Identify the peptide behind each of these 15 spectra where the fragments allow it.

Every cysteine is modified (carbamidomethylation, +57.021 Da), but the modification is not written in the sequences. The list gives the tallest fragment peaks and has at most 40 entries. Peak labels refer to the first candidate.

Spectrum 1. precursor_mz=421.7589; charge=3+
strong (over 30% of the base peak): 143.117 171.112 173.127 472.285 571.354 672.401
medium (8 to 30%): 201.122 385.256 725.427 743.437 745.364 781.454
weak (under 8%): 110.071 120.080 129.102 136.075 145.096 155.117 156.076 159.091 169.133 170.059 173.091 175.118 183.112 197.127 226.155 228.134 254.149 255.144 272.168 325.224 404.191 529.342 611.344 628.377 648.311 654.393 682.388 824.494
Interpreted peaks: nothing assigned
Peptide: none found

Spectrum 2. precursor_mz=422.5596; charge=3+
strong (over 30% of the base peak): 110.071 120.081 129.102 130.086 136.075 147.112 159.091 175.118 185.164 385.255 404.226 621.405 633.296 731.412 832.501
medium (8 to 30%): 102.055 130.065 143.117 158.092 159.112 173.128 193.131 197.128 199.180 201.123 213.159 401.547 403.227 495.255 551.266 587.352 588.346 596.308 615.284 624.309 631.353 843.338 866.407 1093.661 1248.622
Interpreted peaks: nothing assigned
Peptide: no confident match

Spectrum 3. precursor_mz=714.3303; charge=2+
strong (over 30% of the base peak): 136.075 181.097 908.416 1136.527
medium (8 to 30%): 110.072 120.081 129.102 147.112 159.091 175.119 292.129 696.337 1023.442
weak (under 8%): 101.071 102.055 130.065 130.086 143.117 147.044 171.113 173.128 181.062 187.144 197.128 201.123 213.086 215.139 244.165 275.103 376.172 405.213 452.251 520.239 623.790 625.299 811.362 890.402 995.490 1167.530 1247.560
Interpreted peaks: nothing assigned
Peptide: unassigned

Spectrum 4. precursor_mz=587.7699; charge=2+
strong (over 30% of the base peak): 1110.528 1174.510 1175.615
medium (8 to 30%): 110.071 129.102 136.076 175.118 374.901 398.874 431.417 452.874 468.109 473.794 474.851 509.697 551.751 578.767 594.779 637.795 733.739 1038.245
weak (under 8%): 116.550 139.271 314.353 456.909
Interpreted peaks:
175.12 y(1) +R
578.77 precursor-H2O 2+
136.08 Y immonium
Peptide: KDFSETYER (confidence 50%)

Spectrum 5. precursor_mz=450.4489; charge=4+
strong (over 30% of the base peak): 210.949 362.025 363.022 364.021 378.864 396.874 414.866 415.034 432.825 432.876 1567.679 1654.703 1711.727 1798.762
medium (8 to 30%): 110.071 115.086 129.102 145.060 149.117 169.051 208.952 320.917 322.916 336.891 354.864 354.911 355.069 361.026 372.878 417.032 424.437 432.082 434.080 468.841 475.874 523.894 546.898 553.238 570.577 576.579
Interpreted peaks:
1711.73 y(13)
1798.76 precursor
110.07 H immonium
Peptide: SHTGEKPYM[+15.9949]CKECR (confidence 60%)

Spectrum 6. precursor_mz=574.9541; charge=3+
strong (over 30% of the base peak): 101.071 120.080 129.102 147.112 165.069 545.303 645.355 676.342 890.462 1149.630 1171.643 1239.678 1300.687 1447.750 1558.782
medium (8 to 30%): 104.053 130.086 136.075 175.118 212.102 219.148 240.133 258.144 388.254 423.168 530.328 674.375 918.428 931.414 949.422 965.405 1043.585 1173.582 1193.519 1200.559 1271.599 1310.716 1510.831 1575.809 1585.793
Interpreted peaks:
147.11 y(1) +K
388.25 y(3) +LQ
530.33 y(5) +AA
645.36 y(6) +D
1043.59 y(9) +REI
1171.64 y(10) +Q
1300.69 y(11) +E
1447.75 y(12) +F
1575.81 y(13) +Q
423.17 b(3) +M[+15.9949]QF
965.41 b(7)
1193.52 b(9) +ID
129.10 y(1)-H2O
130.09 y(1)-NH3
258.14 y(2)-NH3
1558.78 y(13)-NH3
212.10 b(2)-CH4SO
1200.56 b(10)-CH4SO
1271.60 b(11)-CH4SO
101.07 Q immonium
104.05 M immonium
120.08 F immonium
Peptide: M[+15.9949]QFEQREIDAALQK (confidence 99%)
Modified residues: oxidation on M1
Share of listed intensity explained: 52%
Backbone bonds with an ion: 10 of 13
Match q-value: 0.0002
Residues whose order the peaks leave open: R6-E7, L12-Q13

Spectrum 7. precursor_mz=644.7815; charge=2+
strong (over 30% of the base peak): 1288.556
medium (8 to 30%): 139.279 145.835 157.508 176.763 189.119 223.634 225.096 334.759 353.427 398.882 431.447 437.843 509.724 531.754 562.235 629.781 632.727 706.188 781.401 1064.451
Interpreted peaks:
1064.45 y(9)
225.10 b(2) +SH
1288.56 precursor
Peptide: SHYSHESGEQK (confidence 60%)

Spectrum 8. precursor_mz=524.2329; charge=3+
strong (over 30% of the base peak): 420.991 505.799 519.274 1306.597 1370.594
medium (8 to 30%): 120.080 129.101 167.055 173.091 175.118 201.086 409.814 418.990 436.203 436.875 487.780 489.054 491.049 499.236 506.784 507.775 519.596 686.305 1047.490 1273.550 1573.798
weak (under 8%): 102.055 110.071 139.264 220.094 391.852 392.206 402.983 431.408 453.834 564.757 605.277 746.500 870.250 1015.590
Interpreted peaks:
175.12 y(1) +R
499.24 y(8) 2+
1273.55 y(10) +M[+15.9949]E
1370.59 y(11) +P
201.09 b(2) +AE
1306.60 y(11)-CH4SO
173.09 a(2)
102.06 E immonium
110.07 H immonium
Peptide: AEPM[+15.9949]ESCRPGQHR (confidence 90%)
Modified residues: oxidation on M4
Share of listed intensity explained: 35%
Backbone bonds with an ion: 4 of 12
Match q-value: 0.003
Residues whose order the peaks leave open: A1-E2, M4-E5, S6-H12

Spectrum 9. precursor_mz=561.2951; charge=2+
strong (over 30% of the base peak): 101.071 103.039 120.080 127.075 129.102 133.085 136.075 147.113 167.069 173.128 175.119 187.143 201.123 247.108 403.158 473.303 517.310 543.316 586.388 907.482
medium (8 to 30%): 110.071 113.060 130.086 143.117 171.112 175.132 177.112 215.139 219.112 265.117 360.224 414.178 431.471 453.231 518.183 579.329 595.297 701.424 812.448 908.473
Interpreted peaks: nothing assigned
Peptide: not identified

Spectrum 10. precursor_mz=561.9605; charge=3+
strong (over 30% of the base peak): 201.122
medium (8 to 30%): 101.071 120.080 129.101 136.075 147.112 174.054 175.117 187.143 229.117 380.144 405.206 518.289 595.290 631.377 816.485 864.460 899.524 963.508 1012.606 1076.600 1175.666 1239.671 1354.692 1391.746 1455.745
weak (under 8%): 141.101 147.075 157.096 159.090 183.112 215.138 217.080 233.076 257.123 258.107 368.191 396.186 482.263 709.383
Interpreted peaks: nothing assigned
Peptide: no reliable match

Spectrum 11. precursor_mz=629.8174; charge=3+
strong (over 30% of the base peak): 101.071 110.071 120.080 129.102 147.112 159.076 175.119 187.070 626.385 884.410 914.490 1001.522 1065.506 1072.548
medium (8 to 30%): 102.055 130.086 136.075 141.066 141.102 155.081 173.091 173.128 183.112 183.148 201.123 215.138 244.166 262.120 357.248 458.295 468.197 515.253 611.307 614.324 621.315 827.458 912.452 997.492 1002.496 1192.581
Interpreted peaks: nothing assigned
Peptide: not identified

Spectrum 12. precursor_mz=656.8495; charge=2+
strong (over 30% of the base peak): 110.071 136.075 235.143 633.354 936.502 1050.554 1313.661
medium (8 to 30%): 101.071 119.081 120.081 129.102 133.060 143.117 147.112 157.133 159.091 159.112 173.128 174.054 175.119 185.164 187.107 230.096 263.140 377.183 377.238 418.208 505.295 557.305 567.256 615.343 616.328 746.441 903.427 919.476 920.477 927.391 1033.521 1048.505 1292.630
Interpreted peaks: nothing assigned
Peptide: no reliable match

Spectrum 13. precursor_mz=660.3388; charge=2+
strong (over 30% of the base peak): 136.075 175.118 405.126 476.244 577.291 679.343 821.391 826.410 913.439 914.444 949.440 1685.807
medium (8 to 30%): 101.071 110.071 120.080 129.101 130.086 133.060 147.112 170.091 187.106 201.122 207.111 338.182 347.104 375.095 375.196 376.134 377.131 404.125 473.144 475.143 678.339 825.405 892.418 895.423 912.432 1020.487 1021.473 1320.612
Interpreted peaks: nothing assigned
Peptide: unidentified

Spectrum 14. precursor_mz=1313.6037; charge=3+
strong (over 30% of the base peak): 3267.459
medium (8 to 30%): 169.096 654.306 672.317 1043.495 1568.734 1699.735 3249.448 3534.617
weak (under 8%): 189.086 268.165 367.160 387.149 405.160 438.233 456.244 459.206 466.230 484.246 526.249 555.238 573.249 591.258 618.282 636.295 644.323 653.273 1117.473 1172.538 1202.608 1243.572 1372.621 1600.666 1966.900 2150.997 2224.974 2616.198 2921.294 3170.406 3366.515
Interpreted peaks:
591.26 y(5)
1043.50 y(9)
1172.54 y(10) +E
1243.57 y(11) +A
1372.62 y(12) +E
1568.73 y(14) +PV
2151.00 y(19)
3170.41 y(28)
3267.46 y(29) +P
3366.52 y(30) +V
3534.62 y(32) +PA
189.09 b(2) +ST
405.16 b(4) +SE
573.25 b(6) +PA
672.32 b(7) +V
3249.45 y(29)-H2O
387.15 b(4)-H2O
555.24 b(6)-H2O
654.31 b(7)-H2O
644.32 a(7)
169.10 int. PA
268.17 int. PAV
526.25 int. PVEAE
653.27 int. PPEEAE
Peptide: STSEPAVPPEEAEPHTEPEEQVPVEAEPQNIEDEAK (confidence 90%)
Modified residues: none
Share of listed intensity explained: 80%
Backbone bonds with an ion: 12 of 35
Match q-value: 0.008
Residues whose order the peaks leave open: S1-T2, S3-E4, P5-A6, P9-E17, P18-V22, P23-V24, P28-I31, E32-K36

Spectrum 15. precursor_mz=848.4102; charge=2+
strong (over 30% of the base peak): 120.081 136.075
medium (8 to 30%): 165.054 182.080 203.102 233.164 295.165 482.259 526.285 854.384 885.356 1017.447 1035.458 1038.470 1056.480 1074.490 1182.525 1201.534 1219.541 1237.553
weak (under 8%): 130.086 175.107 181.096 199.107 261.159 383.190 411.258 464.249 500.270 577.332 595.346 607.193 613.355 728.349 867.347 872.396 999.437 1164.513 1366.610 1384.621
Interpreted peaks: nothing assigned
Peptide: not identified

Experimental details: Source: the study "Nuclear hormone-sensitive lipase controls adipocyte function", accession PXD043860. Source species: Homo sapiens. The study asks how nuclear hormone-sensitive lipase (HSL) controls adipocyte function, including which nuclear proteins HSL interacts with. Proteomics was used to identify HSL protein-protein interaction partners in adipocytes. Digestion protease: trypsin. Spectra were acquired on Q Exactive. The peak lists were processed by MaxQuant, which moves fragments of known charge to their 1+ m/z.